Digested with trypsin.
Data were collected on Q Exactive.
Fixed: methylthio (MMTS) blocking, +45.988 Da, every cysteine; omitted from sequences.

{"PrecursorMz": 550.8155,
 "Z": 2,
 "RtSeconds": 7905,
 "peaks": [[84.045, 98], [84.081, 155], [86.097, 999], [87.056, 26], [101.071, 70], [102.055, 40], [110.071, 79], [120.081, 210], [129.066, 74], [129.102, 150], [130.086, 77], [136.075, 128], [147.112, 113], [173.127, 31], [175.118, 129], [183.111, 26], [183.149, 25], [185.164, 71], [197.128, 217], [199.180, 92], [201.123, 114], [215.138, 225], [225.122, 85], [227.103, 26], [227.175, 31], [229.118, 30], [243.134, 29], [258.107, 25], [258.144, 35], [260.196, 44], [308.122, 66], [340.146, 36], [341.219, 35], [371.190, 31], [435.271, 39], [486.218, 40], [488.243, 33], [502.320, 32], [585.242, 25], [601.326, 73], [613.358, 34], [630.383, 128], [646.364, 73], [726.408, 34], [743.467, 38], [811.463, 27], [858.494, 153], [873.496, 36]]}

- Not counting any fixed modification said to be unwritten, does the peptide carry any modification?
  Modifications to report: none.

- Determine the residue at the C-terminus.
  Lysine, K.

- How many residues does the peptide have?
  The peptide is 9 residues long.

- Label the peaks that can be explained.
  [(147.112, "y1 +K"), (260.196, "y2 +L"), (502.320, "y4 +EI"), (630.383, "y5 +Q"), (743.467, "y6 +L"), (858.494, "y7 +D"), (243.134, "b2 +EI"), (129.102, "y1-H2O"), (130.086, "y1-NH3"), (613.358, "y5-NH3"), (225.122, "b2-H2O"), (340.146, "b3-H2O"), (102.055, "a1"), (215.138, "a2"), (199.180, "internal IL-CO"), (201.123, "internal ID-CO"), (227.175, "internal IL"), (229.118, "internal ID"), (258.107, "internal QE"), (371.190, "internal LQE"), (486.218, "internal DLQE"), (84.045, "imm. E-H2O"), (84.081, "imm. K-NH3"), (86.097, "imm. L/I"), (101.071, "imm. Q")]

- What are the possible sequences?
  EIDLQEILK
Confidence: very high

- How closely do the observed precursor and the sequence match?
  The calculated m/z is 550.8135, so the error is +3.6 ppm.

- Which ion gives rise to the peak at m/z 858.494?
  You are looking at y7 at m/z 858.494, which corresponds to the last 7 residues (DLQEILK), charge 1+.